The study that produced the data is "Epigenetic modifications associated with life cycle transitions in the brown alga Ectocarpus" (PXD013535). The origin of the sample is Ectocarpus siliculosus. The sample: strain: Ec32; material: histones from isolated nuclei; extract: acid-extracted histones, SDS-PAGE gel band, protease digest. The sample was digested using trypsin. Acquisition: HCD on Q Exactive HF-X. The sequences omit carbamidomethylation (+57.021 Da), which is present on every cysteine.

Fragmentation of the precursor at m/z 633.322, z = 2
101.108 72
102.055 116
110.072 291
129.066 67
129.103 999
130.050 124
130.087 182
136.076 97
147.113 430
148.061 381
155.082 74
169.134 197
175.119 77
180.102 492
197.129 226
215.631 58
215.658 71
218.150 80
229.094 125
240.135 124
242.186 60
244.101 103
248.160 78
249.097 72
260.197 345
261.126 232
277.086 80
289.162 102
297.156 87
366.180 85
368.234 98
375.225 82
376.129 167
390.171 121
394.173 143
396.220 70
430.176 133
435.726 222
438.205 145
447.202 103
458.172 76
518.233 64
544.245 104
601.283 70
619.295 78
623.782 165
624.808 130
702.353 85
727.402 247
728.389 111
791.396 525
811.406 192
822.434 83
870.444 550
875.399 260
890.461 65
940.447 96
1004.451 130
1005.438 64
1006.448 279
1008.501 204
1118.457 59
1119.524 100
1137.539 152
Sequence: KEGEGGGLYDLK (99%)
Modified residues: none
Chemical formula: C55H88N14O20
Cleavages seen: 6 of 11
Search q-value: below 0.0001
Protein: Uncharacterized protein (Esi_0017_0120, D7FML9)
Position in protein: 225-236
Fragment assignments:
ion	m/z
a1	101.108
imm. E	102.055
y1-H2O	129.103
y1-NH3	130.087
imm. Y	136.076
y1	147.113
b2-H2O	240.135
y2-H2O	242.186
y2	260.197
b3-H2O	297.156
y3	375.225
precursor-NH3²⁺	624.808
y8	822.434
b10	1006.448
y10	1008.501
b11	1119.524
y11	1137.539
Probable second peptide in the scan: GGNM[Oxidation]VPAM[Oxidation]IDTK (2+), giving b3 229.094, y2 248.160, b4 376.129, y7 791.396, y8 890.461